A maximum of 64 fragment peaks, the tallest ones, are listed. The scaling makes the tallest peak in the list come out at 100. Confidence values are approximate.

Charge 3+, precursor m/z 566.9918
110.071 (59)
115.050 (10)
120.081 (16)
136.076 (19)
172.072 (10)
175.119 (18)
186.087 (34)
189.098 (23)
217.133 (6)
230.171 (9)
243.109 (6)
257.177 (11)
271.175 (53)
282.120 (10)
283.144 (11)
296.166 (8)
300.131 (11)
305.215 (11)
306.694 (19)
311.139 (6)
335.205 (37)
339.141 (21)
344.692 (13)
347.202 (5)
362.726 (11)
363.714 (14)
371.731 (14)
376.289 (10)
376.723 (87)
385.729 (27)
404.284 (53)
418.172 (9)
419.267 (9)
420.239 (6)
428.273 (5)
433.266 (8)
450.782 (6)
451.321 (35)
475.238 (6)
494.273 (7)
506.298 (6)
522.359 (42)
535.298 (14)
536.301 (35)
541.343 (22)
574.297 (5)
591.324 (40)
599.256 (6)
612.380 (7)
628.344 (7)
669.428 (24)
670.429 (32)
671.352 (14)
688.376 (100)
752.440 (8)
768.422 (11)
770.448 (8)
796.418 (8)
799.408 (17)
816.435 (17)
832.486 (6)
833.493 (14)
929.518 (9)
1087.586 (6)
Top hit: [TMTpro]-VHAGTLQPPFTAR
Confidence in the match: 99%
Modifications: a TMTpro tag on the N-terminus
Calculated monoisotopic mass: 1697.9538 Da
Share of listed intensity explained: 59%
Bonds covered: 11 of 12
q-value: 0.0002
Species: Homo sapiens
Measured neutral mass: 1697.954 Da
Annotated peaks: {"imm(H)": 110.071, "imm(F)": 120.081, "y1": 175.119, "b2++": 271.175, "y5++": 296.166, "cleaved tag": 305.215, "b3++": 306.694, "b4++": 335.205, "y6++": 344.692, "y3": 347.202, "a1": 376.289, "b5-H2O++": 376.723, "b5++": 385.729, "b1": 404.284, "b6-H2O++": 433.266, "y4": 494.273, "b7++": 506.298, "y10-H2O++": 535.298, "b2": 541.343, "y5-NH3": 574.297, "y5": 591.324, "b3": 612.380, "y6-NH3": 671.352, "y6": 688.376, "b5-H2O": 752.440, "b5": 770.448, "y7-NH3": 799.408, "y7": 816.435, "y8": 929.518, "y10": 1087.586}

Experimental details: The biological source of the sample is Homo sapiens. Recorded for this sample: material: cells. Protease: trypsin. Dissociation method: HCD.